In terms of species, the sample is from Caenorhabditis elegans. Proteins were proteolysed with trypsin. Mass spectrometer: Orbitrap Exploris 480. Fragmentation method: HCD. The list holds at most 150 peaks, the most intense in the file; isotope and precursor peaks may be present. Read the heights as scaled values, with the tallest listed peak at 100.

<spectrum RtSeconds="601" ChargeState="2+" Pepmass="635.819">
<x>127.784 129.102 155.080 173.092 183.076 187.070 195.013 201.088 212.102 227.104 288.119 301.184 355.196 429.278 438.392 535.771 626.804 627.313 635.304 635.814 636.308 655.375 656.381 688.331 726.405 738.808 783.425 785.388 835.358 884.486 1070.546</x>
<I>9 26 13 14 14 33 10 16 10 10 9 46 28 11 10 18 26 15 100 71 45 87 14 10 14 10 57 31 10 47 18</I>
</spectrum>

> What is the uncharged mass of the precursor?
Neutral mass: 1269.623 Da; formula: (m/z − 1.00728) × 2.

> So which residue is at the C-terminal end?
K, lysine.

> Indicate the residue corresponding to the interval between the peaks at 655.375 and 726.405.
The peaks are 71.030 apart, matching alanine (A) with residue mass 71.037.

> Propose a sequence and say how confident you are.
1) EAGETGAPEKPGK [99%]

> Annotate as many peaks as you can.
301.18 y3, 429.28 y4, 655.38 y6, 726.41 y7, 783.43 y8, 884.49 y9, 1070.55 y11, 535.77 y11 2+, 201.09 b2, 129.10 y1-H2O, 355.20 y7-NH3 2+, 183.08 b2-H2O, 173.09 a2, 626.80 prec-H2O 2+, 627.31 prec-NH3 2+, 635.81 prec 2+, 155.08 int PG, 187.07 int GE, 656.38 y6 isotope

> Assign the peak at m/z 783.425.
You are looking at y8 at m/z 783.425, which corresponds to the last 8 residues (GAPEKPGK), charge 1+.

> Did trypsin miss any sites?
None were missed.